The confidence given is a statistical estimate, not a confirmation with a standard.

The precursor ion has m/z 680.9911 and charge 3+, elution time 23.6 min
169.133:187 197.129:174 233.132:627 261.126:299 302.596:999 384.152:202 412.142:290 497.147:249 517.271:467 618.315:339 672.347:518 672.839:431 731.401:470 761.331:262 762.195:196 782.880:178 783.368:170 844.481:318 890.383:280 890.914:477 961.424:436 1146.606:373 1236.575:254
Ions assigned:
197.13 b2-CH4SO
233.13 a2
261.13 b2
517.27 y5
761.33 y7
782.88 y14²⁺
890.38 y8
890.91 y16²⁺
961.42 y9
1236.58 y11
Call: M[Oxidation]LSEAEKFKAEDEAEAAR [0.90]
Modifications: oxidation on M1
Molecular formula: C85H137N23O33S
Matched intensity: 42%
Species: Aspergillus brasiliensis
Observed mass: 2039.951 Da
Probable co-eluting peptide: QSSGSALLTGNAGAK [z=2] - y7 618.32, y8 731.40, y9 844.48, y13 1146.61

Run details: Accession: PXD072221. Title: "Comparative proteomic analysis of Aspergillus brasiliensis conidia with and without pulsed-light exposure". Source species: Aspergillus brasiliensis CBS 101740. Sample details: strain: CBS 101740; material: conidia; treatment: untreated control; dose: 0 J/cm2. Digestion: trypsin. For these measurements the instrument was Q Exactive HF.